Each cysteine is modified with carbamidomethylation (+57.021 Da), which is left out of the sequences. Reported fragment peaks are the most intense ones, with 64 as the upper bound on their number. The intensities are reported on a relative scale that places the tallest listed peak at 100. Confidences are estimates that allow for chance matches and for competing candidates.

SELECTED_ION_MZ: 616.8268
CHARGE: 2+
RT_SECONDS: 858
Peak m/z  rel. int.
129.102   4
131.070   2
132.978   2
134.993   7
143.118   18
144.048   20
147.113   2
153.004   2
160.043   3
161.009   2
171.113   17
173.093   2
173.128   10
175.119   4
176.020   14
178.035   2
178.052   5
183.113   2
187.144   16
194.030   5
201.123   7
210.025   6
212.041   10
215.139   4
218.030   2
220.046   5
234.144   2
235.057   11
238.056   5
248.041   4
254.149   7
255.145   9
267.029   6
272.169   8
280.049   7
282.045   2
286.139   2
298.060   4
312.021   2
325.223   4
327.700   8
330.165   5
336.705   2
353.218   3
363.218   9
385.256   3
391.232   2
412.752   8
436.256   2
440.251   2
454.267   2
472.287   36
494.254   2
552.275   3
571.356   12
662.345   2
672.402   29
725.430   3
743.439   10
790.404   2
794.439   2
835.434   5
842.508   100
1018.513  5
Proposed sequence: TLDLQNNSISK, probability 0.90
Molecular formula: C51H89N15O20; Calculated monoisotopic mass: 1231.6408 Da; Share of listed intensity explained: 8%; Bonds covered: 6 of 10; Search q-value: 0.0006; Source protein: Leucine-rich repeat-containing protein 69 (Lrrc69, Q9D9Q0); Residues: 41-51; Protein's organism: Mus musculus; Measured neutral mass: 1231.639 Da
Fragment matches:
187.144 a2
330.165 b3
1018.513 y9
129.102 y1-H2O
215.139 b2
147.113 y1
662.345 y6
234.144 y2
790.404 y7

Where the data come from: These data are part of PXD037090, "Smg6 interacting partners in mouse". Taxonomy: Mus musculus. Conditions of this sample: material: testis lysate; treatment: immunoprecipitation with anti-SMG7. The peptides come from proteins digested with trypsin. These are HCD spectra acquired on LTQ Orbitrap Elite.